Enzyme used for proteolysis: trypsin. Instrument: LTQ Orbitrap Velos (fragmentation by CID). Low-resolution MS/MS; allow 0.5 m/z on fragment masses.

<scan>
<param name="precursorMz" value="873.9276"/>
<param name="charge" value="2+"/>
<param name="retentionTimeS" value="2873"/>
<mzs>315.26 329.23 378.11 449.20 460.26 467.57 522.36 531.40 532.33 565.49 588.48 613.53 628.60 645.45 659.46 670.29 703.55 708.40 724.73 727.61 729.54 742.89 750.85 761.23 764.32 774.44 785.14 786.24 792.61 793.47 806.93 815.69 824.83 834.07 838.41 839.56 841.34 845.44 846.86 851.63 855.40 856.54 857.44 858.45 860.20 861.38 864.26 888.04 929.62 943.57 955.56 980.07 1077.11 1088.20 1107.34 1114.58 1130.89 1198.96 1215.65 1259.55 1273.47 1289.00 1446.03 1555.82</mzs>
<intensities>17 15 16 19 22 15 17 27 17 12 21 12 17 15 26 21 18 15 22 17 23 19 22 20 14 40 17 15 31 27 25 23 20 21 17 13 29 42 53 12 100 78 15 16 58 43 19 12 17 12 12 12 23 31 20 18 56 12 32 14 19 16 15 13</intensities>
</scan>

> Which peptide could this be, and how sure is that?
AMVWEGSVLDANEGIR
Chance of being right: 0.99

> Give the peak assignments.
588.48 y5
659.46 y6
774.44 y7
1130.89 y11
1259.55 y12
838.41 y15++
761.23 b7
860.20 b8
1273.47 b12
955.56 b9-H2O
1555.82 b15-NH3
460.26 a4

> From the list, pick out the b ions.
b7, b8 and b12.